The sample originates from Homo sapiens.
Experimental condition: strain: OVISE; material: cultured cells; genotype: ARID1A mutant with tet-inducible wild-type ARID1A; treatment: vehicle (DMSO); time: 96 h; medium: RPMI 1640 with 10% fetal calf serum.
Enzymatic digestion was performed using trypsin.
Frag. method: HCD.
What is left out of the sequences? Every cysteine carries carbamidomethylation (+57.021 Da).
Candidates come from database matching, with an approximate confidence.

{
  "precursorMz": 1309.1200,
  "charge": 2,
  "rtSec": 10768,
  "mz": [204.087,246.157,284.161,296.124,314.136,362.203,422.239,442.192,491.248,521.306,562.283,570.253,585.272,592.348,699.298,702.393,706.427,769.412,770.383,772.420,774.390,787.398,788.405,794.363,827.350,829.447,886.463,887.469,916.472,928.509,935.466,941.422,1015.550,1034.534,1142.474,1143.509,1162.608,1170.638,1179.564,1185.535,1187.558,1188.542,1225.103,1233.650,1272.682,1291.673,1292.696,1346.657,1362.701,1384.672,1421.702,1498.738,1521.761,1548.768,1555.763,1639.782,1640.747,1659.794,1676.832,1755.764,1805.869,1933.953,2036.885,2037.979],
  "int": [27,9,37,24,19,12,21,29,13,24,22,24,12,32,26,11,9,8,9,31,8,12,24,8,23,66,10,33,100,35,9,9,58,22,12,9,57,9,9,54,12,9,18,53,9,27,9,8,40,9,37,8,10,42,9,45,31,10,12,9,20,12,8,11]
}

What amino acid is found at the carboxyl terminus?
Lysine, K.

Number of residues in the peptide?
23 residues.

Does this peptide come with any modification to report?
No, none to report.

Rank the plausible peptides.
ELPSEQQEQWEAFVSGPLAETNK
Probability correct: 0.99
Could also be: none close

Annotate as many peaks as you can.
296.124 is internal PSE-H2O, 314.136 is internal PSE, 362.203 is y3, 442.192 is internal PSEQ, 491.248 is y4, 562.283 is y5, 570.253 is internal PSEQQ, 699.298 is internal PSEQQE, 772.420 is y7, 794.363 is b7-H2O, 829.447 is y8, 916.472 is y9, 941.422 is b8, 1015.550 is y10, 1162.608 is y11, 1179.564 is y21-NH3++, 1233.650 is y12, 1362.701 is y13, 1548.768 is y14, 1659.794 is y15-NH3, 1676.832 is y15, 1805.869 is y16, 1933.953 is y17, 2037.979 is b18-H2O

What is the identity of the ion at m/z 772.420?
The annotation at m/z 772.420 is y7, which stands for the last 7 residues (PLAETNK), charge 1+.

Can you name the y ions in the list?
y3, y4, y5, y7, y8, y9, y10, y11, y12, y13, y14, y15, y16 and y17.